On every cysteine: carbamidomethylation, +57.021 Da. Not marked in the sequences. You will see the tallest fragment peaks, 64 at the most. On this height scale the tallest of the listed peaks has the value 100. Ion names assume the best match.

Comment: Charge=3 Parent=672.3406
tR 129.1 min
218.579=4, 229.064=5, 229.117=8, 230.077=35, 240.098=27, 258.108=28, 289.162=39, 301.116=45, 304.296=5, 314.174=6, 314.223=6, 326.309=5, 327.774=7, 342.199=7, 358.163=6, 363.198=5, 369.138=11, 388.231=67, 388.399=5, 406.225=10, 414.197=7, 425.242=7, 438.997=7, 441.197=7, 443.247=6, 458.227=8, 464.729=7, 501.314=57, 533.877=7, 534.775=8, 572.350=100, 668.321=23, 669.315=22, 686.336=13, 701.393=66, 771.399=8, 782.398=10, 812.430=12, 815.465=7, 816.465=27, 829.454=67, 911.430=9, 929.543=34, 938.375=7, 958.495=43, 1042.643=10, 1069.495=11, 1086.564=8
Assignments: 229.117 b2, 240.098 int EQ-H2O, 258.108 int EQ, 289.162 y2, 314.174 int EAL, 342.199 b3, 358.163 int DLE, 388.231 y3, 406.225 y7-H2O 2+, 458.227 int LENT, 501.314 y4, 534.775 y9-H2O 2+, 572.350 y5, 668.321 b6-H2O, 669.315 b6-NH3, 686.336 b6, 701.393 y6, 782.398 b7-NH3, 812.430 y7-NH3, 829.454 y7, 911.430 b8-NH3, 958.495 y8, 1086.564 y9
Peptide call: IDLENTLEQEQEALVNR selected as M+1, probability 85% / none of these, probability 15%
PTMs: none
Molecular formula: C84H140N24O33
Calculated mass: 2013.0015 Da
Explained intensity: 69%
Source protein: Coiled-coil domain-containing protein 6 (CCDC6, Q16204)
Species: Homo sapiens

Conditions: The sample derives from Homo sapiens. A methods benchmark asking whether a fast online 2D SCX-RP UHPLC-MS/MS workflow can match or beat long-gradient 1D RP UHPLC-MS/MS for proteome coverage, given total analysis time and sample amount. A human cell lysate digest was analysed by 1D runs with gradients from 45 to 600 min in triplicate, and by 2D runs with short or long gradients over SCX salt-step fractions. Experimental condition: run type: fraction series; material: cell lysate tryptic digest; method: 2D SCX-RP UHPLC-MS/MS, long gradients; fraction: SCX 10 mM salt step. Proteins were subjected to digestion with trypsin. Fragmentation was carried out by HCD.